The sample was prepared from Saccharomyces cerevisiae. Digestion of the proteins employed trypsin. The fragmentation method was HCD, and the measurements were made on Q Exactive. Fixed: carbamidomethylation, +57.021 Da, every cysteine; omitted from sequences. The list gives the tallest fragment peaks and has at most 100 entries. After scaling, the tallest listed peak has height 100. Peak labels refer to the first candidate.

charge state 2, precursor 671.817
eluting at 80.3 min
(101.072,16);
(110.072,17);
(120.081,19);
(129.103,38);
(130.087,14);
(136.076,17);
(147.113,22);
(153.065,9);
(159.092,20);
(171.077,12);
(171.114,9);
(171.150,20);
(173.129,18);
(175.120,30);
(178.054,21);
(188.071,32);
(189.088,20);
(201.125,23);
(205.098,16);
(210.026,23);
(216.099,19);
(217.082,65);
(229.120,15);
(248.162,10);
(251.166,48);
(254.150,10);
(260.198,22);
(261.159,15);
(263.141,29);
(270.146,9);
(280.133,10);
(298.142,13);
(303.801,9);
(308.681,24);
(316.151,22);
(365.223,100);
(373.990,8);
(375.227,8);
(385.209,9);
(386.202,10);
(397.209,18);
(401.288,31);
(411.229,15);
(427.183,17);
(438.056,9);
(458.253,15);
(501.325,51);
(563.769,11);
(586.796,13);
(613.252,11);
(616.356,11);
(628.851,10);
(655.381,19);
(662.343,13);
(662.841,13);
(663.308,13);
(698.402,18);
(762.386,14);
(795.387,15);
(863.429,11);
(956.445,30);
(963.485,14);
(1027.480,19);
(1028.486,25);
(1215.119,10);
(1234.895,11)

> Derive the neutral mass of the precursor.
1341.619 Da, from (m/z − 1.00728) × 2.

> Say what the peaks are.
147.113 y1 +K, 260.198 y2 +L, 375.227 y3 +D, 956.445 y8, 1027.480 y9 +A, 563.769 y10^2 +V, 217.082 b2 +SE, 316.151 b3 +V, 129.103 y1-18, 130.087 y1-17, 963.485 y9-64, 298.142 b3-18, 189.088 a2, 663.308 p-17^2, 120.081 Imm-F

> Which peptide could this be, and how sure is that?
SEVATM[Oxidation]DFADLK 99%